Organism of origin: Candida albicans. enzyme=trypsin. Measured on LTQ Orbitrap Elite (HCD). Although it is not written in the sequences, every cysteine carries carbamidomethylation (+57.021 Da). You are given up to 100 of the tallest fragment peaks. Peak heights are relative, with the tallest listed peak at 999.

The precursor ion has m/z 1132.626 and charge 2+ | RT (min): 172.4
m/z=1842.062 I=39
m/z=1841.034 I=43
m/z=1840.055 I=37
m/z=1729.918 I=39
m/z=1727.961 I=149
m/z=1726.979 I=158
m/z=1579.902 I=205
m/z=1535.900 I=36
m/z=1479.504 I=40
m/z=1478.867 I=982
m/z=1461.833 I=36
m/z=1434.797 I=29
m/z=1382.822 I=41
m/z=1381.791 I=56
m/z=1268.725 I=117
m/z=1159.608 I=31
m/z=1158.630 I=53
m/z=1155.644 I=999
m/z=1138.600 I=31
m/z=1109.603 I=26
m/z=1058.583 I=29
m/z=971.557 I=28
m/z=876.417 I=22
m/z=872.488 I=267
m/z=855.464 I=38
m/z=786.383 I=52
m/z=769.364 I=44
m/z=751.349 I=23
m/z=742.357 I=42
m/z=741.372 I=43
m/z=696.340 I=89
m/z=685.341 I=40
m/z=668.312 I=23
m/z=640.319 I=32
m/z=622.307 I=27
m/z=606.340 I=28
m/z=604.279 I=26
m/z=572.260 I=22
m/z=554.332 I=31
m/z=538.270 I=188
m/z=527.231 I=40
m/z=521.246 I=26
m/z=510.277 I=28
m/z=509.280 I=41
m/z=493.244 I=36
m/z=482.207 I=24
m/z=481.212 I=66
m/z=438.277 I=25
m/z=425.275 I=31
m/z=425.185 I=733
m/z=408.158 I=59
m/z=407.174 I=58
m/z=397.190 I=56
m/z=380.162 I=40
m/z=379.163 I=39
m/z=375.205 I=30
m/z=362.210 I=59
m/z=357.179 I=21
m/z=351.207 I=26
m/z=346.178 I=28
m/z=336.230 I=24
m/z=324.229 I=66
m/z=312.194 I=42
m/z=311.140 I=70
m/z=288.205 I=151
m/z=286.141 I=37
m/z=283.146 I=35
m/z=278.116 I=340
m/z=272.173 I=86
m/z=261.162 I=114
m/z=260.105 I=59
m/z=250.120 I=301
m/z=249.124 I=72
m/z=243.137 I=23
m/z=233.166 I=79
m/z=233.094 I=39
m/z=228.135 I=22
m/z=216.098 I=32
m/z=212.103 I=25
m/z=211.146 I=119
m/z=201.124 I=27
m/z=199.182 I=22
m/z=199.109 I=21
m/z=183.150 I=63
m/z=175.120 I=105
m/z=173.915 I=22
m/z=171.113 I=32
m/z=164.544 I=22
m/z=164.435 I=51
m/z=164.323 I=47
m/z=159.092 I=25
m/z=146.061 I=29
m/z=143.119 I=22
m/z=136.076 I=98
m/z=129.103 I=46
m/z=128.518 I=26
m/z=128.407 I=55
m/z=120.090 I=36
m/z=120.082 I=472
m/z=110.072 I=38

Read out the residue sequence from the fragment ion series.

The precursor is at m/z 1132.626, its charge is 2+, and its neutral mass is 2263.237 Da.

Reading the y ions from the C-terminus, with water plus a proton (19.018) as the start:
y1 175.120: +156.102 = R
y2 288.205: +113.085 = L/I
y ion 872.488: +584.283 = residues left unassigned
y ion 971.557: +99.069 = V
y ion 1058.583: +87.026 = S
y ion 1155.644: +97.061 = P
y ion 1268.725: +113.081 = L/I
y ion 1381.791: +113.066 = L/I
y ion 1579.902: +198.111 = maybe P + T; order not shown
y ion 1726.979: +147.077 = F
y ion 1840.055: +113.076 = L/I
From: last y ion; to: whole peptide (MH+); difference: 424.19 = residues left unassigned

Beginning at a proton (1.007), read the b ions from the N-terminus:
b2 278.116: +277.109 = maybe N + Y; order not shown
b3 425.185: +147.069 = F
b4 538.270: +113.085 = L/I
b5 685.341: +147.071 = F
b6 786.383: +101.042 = T
b ion 1109.603: +323.220 = residues left unassigned

b 786.383 plus y 1381.791 differs from the neutral mass plus two protons by 97.08 = P

The steps fix [277.109 Da]FLFTPLLPSV[584.283 Da]LR, where a mass stands for residues that they leave open. L is written for L/I.

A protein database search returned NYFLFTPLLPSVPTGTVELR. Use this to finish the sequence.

- NY: calculated 277.106, observed 277.109
- PTGTVE: calculated 584.281, observed 584.283
The whole peptide comes to 2263.225 Da, against 2263.237 measured.

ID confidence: 99%
Peak assignments: 120.082 immonium F, 136.076 immonium Y, 171.113 internal TP-CO, 175.120 y1, 183.150 internal PL-CO, 199.109 internal TP, 201.124 internal TV, 211.146 internal PL, 233.166 internal FL-CO, 243.137 internal EL, 249.124 internal FT, 250.120 a2, 260.105 b2-H2O, 261.162 internal FL, 278.116 b2, 283.146 internal YF-CO, 288.205 y2, 311.140 internal YF, 312.194 internal TPL, 324.229 internal PLL, 346.178 internal FTP, 357.179 internal PTGT, 362.210 internal LFT, 397.190 a3, 407.174 b3-H2O, 408.158 b3-NH3, 425.185 b3, 425.275 internal TPLL, 509.280 internal FLFT, 510.277 a4, 521.246 b4-NH3, 538.270 b4, 668.312 b5-NH3, 685.341 b5, 769.364 b6-NH3, 786.383 b6, 855.464 y8-NH3, 872.488 y8, 971.557 y9, 1058.583 y10, 1109.603 b9, 1138.600 y11-NH3, 1155.644 y11, 1268.725 y12, 1381.791 y13, 1461.833 y14-NH3, 1478.867 y14, 1579.902 y15, 1726.979 y16, 1840.055 y17